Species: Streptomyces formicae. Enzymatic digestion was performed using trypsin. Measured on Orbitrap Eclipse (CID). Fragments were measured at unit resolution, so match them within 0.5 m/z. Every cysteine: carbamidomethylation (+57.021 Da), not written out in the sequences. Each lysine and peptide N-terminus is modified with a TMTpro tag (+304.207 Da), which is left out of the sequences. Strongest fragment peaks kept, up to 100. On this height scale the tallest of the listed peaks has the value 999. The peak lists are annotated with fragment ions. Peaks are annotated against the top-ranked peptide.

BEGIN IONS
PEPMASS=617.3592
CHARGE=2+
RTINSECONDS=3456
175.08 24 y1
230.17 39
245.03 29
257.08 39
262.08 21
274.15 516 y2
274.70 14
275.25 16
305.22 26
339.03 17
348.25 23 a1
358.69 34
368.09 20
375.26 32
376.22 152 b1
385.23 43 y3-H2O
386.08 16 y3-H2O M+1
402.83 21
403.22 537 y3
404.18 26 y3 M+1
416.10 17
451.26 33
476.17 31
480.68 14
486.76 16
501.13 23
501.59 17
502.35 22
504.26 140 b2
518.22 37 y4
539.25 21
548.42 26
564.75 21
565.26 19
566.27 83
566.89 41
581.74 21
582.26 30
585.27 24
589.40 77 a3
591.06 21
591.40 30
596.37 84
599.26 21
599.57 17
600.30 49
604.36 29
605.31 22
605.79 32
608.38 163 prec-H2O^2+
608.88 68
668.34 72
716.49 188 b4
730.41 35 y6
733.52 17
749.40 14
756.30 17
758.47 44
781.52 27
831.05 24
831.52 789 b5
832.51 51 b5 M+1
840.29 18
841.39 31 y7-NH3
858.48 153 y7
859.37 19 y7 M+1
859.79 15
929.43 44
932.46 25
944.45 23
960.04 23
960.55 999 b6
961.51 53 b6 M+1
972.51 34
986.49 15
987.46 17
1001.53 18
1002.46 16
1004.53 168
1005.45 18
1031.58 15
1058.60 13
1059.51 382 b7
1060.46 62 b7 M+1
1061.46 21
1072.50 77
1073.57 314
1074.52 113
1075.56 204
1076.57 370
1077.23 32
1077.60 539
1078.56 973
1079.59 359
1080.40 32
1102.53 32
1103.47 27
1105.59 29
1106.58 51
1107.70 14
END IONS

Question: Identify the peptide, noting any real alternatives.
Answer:
1) AQLVDEVR: 0.99

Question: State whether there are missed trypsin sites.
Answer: Missed sites: 0.

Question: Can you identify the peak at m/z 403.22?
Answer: What appears at m/z 403.22 is y3, namely the last 3 residues (EVR), charge 1+.

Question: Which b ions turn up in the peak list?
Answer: b1, b2, b4, b5, b6 and b7.